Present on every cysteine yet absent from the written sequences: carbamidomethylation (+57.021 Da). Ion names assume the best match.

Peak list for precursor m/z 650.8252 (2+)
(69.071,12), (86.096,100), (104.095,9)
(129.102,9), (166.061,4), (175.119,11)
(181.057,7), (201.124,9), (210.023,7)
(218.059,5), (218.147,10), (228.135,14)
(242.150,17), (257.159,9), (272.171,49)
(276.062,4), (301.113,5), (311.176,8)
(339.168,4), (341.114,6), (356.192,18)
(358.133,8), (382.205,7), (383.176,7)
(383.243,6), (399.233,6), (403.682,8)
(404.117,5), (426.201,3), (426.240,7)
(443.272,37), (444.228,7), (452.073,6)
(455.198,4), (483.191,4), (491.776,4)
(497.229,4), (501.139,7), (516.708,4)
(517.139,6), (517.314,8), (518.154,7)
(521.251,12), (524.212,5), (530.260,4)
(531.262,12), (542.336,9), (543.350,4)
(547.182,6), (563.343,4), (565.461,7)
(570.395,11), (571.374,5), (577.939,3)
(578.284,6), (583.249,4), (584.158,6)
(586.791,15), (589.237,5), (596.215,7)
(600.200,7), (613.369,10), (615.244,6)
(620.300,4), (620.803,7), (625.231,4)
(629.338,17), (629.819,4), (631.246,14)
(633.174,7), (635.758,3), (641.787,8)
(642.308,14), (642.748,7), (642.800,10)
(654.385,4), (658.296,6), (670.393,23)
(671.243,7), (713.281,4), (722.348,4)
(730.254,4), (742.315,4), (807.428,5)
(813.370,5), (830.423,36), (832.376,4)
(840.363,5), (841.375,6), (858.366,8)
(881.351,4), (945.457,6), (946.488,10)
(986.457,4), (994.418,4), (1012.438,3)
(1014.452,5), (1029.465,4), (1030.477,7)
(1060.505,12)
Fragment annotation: 175.119 [y1+], 272.171 [y2+], 443.272 [y3+], 542.336 [y4+], 613.369 [y5+], 670.393 [y6+], 830.423 [y7+], 945.457 [y8+], 530.260 [y9++], 586.791 [y10++], 242.150 [b3+], 356.192 [b4+], 631.246 [b6+], 858.366 [b9+], 1029.465 [b10+], 426.240 [y3-NH3+], 521.251 [y9-H2O++], 578.284 [y10-NH3++], 339.168 [b4-NH3+], 671.243 [b7-NH3+], 840.363 [b9-H2O+], 1012.438 [b10-NH3+], 642.308 [parent-NH3++], 218.059 [int(CG)], 228.135 [int(IN)], 276.062 [int(DC)], 399.233 [int(GAVK[Carbamyl])], 404.117 [int(DCGA)], 86.096 [imm(L/I)]
Proposed peptide: GAINDCGAVK[Carbamyl]PR [90%]
Intensity explained: 50% | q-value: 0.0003 | Protein: Small ribosomal subunit protein uS8 (rps8P, I3R7P4) | Observed mass: 1299.636 Da | Order not shown by the fragments: G1-A2

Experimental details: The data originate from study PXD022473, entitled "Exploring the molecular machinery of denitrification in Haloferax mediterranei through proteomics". The analysed material came from Haloferax mediterranei ATCC 33500. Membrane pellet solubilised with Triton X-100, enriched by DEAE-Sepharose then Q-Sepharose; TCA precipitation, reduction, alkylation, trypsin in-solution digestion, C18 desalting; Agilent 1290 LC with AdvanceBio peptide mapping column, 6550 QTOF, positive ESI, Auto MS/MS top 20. Sample conditions: strain: R-4 (ATCC 33500); material: membrane fraction (detergent micelles); genotype: wild type; treatment: anaerobic with 50 mM nitrate (denitrifying); time: 6 days anaerobic incubation; medium: 20% salt water with 0.5% yeast extract; extract: Triton X-100 solubilised membrane proteins; method: reversed-phase peptide LC, positive ESI QTOF, Auto MS/MS. The digest was prepared with trypsin. Tandem mass spectra were obtained by CID.